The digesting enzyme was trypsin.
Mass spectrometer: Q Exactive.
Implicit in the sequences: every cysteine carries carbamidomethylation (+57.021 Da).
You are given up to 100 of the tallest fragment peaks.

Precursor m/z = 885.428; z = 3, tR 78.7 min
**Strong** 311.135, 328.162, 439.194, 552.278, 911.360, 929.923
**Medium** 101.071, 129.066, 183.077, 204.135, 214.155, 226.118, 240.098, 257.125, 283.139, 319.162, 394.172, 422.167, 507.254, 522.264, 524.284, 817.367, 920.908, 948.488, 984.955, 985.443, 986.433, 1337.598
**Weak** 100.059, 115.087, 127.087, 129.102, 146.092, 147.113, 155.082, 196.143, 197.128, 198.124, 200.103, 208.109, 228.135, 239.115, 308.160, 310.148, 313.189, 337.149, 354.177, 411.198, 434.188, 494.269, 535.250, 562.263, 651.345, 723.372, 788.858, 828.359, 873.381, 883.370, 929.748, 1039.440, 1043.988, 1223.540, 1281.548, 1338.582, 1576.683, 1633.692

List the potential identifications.
QAQQIVQPQGPAAGGPSKPGCYDN(deam)GK [almost certain, 99%]

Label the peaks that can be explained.
| m/z | ion |
|---|---|
| 147.113 | y1 |
| 204.135 | y2 |
| 319.162 | y3 |
| 434.188 | y4 |
| 911.360 | y8 |
| 1223.540 | y11 |
| 788.858 | y16(2+) |
| 817.367 | y17(2+) |
| 929.923 | y19(2+) |
| 200.103 | b2 |
| 328.162 | b3 |
| 129.102 | y1-H2O |
| 984.955 | y20-H2O(2+) |
| 985.443 | y20-NH3(2+) |
| 183.077 | b2-NH3 |
| 310.148 | b3-H2O |
| 311.135 | b3-NH3 |
| 439.194 | b4-NH3 |
| 552.278 | b5-NH3 |
| 651.345 | b6-NH3 |
| 101.071 | a1 |
| 127.087 | int(GP-CO) |
| 129.066 | int(AG) |
| 155.082 | int(GP) |
| 198.124 | int(QP-CO) |
| 226.118 | int(QP) |
| 228.135 | int(VQ) |
| 257.125 | int(QQ) |
| 283.139 | int(PQG) |
| 313.189 | int(PSK) |
| 354.177 | int(QPQ) |
| 411.198 | int(QPQG) |
| 522.264 | int(PQGPAA) |

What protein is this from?
Fibronectin (A0A8C0NZR7), residues 32 to 57 (not unique: other genes encoding it, 1).

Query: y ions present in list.
y1, y2, y3, y4, y8, y11, y16, y17 and y19.